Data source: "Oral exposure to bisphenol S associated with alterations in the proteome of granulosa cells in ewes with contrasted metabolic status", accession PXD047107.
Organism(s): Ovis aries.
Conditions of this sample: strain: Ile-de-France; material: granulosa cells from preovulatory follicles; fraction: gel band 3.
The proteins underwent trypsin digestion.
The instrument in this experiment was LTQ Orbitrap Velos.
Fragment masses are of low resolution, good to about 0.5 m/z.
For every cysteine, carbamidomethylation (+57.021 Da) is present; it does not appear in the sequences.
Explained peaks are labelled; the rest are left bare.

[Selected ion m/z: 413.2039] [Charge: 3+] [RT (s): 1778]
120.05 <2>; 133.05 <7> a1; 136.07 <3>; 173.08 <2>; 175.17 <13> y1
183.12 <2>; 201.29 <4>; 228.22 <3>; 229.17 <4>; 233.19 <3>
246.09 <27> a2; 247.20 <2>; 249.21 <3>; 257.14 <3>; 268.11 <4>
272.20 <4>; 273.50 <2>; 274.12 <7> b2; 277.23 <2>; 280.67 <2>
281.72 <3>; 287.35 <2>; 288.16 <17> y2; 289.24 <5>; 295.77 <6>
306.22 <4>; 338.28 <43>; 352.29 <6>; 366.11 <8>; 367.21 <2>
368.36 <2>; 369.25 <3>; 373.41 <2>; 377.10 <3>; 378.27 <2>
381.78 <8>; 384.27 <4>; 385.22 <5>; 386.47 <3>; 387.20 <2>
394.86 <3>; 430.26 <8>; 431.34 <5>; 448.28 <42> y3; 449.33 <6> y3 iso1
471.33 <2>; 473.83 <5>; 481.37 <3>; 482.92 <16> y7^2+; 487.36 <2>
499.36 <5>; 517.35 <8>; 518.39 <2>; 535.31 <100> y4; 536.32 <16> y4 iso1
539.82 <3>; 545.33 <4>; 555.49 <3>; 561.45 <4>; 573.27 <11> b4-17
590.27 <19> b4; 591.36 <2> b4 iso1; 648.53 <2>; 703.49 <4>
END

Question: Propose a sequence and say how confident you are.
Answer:
1. CLRCLSCIR: secure, 99%

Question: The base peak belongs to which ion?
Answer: m/z: 535.31 | Ion: y4 | Description: the last 4 residues (SCIR), charge 1+